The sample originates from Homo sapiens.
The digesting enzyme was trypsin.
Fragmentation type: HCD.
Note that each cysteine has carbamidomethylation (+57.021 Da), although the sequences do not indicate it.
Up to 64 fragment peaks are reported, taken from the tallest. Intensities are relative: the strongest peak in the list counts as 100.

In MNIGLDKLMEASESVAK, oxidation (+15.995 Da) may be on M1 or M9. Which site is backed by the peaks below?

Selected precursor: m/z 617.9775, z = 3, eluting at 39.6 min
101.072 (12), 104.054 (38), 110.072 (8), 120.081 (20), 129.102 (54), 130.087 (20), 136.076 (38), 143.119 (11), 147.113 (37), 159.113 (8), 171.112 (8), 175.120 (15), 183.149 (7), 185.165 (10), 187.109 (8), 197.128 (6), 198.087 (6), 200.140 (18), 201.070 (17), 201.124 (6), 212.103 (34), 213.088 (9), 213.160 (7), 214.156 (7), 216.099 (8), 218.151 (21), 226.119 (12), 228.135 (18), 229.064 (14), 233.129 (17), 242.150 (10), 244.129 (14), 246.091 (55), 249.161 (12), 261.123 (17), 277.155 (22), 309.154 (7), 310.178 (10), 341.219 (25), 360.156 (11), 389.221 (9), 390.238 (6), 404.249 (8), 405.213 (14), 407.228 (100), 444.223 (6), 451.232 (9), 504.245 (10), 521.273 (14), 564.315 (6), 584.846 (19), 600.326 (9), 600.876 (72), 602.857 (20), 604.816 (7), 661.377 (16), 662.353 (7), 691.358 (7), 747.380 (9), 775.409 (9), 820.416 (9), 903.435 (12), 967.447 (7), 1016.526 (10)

Ion(s) b(2) at 246.091, y(14) 2+ at 747.380 and y(9) at 967.447: match for M9, no match for M1. The location is M9: MNIGLDKLM(+15.99)EASESVAK.

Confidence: 99%
Fragment matches:
104.05,immonium M
129.10,y(1)-H2O
130.09,y(1)-NH3
147.11,y(1)
159.11,y(3) 2+
200.14,y(2)-H2O
201.12,y(2)-NH3
218.15,y(2)
229.06,b(2)-NH3
246.09,b(2)
389.22,KLM(+15.99) internal
404.25,y(4)
604.82,y(11) 2+
691.36,y(7)
747.38,y(14) 2+
820.42,y(8)
967.45,y(9)
1016.53,y(10)-CH4SO